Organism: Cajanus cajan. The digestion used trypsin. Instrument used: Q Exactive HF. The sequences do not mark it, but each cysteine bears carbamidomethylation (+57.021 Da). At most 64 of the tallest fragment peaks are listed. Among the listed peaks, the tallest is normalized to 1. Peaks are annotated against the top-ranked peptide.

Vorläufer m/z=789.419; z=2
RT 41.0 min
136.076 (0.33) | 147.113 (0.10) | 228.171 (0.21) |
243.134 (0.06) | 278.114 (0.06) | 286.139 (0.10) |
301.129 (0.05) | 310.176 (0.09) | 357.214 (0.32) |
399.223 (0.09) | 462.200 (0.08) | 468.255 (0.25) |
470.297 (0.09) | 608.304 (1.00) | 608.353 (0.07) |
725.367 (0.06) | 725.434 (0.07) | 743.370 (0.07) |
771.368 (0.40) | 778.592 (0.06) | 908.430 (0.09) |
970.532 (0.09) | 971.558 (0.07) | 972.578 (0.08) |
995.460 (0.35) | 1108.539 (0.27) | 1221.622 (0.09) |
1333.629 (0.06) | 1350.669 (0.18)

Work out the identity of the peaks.
147.11,y1 +K
310.18,y2 +Y
608.30,y5 +PSN
771.37,y6 +Y
908.43,y7 +H
995.46,y8 +S
1108.54,y9 +L
1221.62,y10 +I
1350.67,y11 +E
228.17,b2 +VK
357.21,b3 +E
470.30,b4 +I
970.53,b8
243.13,int(EI)
278.11,int(NY)
301.13,int(HY)
462.20,int(YPSN)
136.08,imm Y

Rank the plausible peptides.
VKEILSHYPSNYK, 99%

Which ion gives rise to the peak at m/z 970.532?
The peak at m/z 970.532 is b8: the first 8 residues (VKEILSHY), charge 1+.